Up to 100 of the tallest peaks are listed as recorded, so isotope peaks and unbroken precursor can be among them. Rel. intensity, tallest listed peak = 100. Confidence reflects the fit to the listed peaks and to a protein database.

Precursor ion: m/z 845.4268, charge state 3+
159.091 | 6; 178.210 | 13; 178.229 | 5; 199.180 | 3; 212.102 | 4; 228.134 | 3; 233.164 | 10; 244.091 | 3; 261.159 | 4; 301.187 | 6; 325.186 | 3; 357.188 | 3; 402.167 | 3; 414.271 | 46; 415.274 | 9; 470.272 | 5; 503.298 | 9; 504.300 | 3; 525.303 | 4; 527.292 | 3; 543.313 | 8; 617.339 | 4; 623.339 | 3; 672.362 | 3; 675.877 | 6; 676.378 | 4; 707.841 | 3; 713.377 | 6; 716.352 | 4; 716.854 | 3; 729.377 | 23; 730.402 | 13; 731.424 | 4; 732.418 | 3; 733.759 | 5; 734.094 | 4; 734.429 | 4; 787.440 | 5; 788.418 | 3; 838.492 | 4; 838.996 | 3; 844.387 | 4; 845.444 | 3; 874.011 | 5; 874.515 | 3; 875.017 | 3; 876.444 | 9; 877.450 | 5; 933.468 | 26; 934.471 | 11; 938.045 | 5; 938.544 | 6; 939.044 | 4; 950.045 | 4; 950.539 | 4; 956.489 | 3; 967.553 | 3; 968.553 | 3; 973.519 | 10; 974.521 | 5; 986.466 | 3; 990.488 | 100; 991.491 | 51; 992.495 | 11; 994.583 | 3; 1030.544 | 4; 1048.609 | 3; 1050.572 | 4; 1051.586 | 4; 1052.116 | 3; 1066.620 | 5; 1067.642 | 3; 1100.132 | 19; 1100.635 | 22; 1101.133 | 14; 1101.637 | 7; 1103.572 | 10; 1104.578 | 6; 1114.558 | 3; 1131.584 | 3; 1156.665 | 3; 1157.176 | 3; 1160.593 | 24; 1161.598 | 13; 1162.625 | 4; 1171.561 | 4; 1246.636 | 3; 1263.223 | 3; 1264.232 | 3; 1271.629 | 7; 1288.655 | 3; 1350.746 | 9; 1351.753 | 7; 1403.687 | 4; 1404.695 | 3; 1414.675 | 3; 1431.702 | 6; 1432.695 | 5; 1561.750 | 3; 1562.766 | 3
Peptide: FLK[GG]NIGWGTDQGIGGFGEEPGIK, probability 99%
Formula: C115H172N30O35; Calculated mass: 2533.2601 Da; Intensity explained: 64%; Bond coverage: 17 of 22; From protein: Immediate early response 3-interacting protein 1 (IER3IP1, Q9Y5U9); Residues: 27-49; Neutral mass: 2533.259 Da; Stretches of unproven order: F1-L2, I5-G6, P20-K23
Ions assigned: 414.271 = y_4; 543.313 = y_5; 672.362 = y_6; 729.377 = y_7; 876.444 = y_8; 933.468 = y_9; 990.488 = y_10; 1103.572 = y_11; 1160.593 = y_12; 1288.655 = y_13; 1403.687 = y_14; 1561.750 = y_16; 261.159 = b_2; 503.298 = b_3; 617.339 = b_4; 787.440 = b_6; 973.519 = b_7; 1030.544 = b_8; 1131.584 = b_9; 1431.702 = b_12; 716.352 = b_12^2+; 525.303 = y_5-H2O; 1271.629 = y_13-NH3; 956.489 = b_7-NH3; 1114.558 = b_9-NH3; 1414.675 = b_12-NH3; 707.841 = b_12-NH3^2+; 233.164 = a_2; 228.134 = internal NI; 244.091 = internal DQ; 357.188 = internal K[GG]N; 470.272 = internal LK[GG]N; 527.292 = internal K[GG]NIG; 159.091 = imm(W); 415.274 = y_4 isotope; 504.300 = b_3 isotope; 716.854 = b_12^2+ isotope; 877.450 = y_8 isotope; 934.471 = y_9 isotope; 974.521 = b_7 isotope; 991.491 = y_10 isotope; 992.495 = y_10 2nd isotope; 1104.578 = y_11 isotope; 1161.598 = y_12 isotope; 1404.695 = y_14 isotope; 1432.695 = b_12 isotope; 1562.766 = y_16 isotope

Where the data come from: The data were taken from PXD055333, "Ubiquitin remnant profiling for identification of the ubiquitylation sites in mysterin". Species of origin: Homo sapiens. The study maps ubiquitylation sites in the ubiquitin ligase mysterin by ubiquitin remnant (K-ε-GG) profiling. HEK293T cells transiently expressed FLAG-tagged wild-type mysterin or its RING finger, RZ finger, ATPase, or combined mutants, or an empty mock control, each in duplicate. Sample details: strain: HEK293T; material: cells; genotype: mysterin RZ finger mutant (H4509A) overexpression; extract: K-ε-GG ubiquitin remnant peptide enrichment. The protease used was trypsin. The measurements used Orbitrap Fusion Lumos as the mass spectrometer and HCD for fragmentation.